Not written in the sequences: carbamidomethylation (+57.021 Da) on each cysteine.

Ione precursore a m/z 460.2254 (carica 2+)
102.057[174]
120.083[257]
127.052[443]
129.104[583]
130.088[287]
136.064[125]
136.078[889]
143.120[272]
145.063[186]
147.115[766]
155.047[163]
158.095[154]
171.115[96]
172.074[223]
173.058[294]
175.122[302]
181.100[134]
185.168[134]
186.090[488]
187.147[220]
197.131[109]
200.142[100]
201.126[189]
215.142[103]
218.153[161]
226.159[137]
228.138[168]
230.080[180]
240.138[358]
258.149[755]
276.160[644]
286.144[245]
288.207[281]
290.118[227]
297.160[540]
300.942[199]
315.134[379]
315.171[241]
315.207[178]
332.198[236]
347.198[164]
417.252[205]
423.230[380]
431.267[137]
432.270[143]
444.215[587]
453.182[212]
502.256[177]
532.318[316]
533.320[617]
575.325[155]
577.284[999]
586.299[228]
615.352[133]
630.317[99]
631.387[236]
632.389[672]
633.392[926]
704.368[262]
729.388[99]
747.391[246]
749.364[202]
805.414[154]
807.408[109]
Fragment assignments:
mz,ion
175.122,y1+
288.207,y2+
417.252,y3+
577.284,y4+
747.391,y6+
173.058,b2+
230.080,b3+
158.095,y1-NH3+
729.388,y6-H2O+
155.047,b2-H2O+
145.063,a2+
102.057,E immonium
Proposed peptide: GDGLCELR
Probability: 0.99
Modified residues: only the fixed ones
Molecular formula: C36H62N12O14S
Calculated monoisotopic mass: 918.4229 Da
Explained intensity: 17%
Bond coverage: 6 of 7
Protein match: DUF2479 domain-containing protein (CNY62_01455, A0A1D2L706)
Location: 355-362
Species: Brochothrix thermosphacta
Neutral mass: 918.436 Da
Residues the ladder does not order: G1-D2

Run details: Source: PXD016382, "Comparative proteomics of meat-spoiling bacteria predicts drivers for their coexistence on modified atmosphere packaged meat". Sample details: material: bacterial cells; medium: meat simulation medium; time: exponential growth phase. Digest: trypsin. Note that the data were acquired on Q Exactive HF-X with HCD fragmentation.